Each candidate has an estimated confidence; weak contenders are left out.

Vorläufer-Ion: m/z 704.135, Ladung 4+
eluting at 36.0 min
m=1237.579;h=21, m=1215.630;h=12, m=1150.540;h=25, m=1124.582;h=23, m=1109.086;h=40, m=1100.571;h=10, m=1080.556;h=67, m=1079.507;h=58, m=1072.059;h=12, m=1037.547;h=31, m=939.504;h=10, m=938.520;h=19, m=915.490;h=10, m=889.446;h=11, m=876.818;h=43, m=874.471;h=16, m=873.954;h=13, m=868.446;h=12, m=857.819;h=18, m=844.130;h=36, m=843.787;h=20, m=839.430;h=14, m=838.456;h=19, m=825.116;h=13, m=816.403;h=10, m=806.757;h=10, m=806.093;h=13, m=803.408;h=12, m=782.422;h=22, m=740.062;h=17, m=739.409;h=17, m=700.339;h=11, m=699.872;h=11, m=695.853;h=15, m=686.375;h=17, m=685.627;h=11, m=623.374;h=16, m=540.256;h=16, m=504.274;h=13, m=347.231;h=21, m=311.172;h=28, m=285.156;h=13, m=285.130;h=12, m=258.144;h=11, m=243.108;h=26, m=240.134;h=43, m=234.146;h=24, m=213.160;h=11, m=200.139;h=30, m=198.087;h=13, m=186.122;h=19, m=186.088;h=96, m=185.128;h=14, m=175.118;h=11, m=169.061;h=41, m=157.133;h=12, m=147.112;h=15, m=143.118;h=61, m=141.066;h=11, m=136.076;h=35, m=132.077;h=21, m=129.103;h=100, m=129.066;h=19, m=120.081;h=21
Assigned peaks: 147.112 [y1], 234.146 [y2], 347.231 [y3], 623.374 [y5], 938.520 [y8], 839.430 [y14++], 1109.086 [y19++], 782.422 [y20+++], 806.093 [y21+++], 843.787 [y22+++], 876.818 [y23+++], 186.088 [b2], 285.156 [b3], 129.103 [y1-H2O], 1100.571 [y19-NH3++], 169.061 [b2-NH3], 1037.547 [b19-H2O++], 699.872 [p-NH3++++], 240.134 [int(GSI-H2O)], 258.144 [int(GSI)], 120.081 [Imm-F], 136.076 [Imm-Y]
Putative peptide: GQVLAKPGSIK[Carbamidomethyl]PHTQFESEVYILSK
Confidence: 15%
Other candidates: GQVLAKPGSIKPHTQFE[Carbamidomethyl]SEVYILSK - 10%; GQVLAK[Carbamidomethyl]PGSIKPHTQFESEVYILSK - 5%
Too few site-determining ions to place the modification firmly.
Neutral mass: 2812.511 Da

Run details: The protease here was trypsin. Fragmentation: HCD; instrument: LTQ Orbitrap Elite.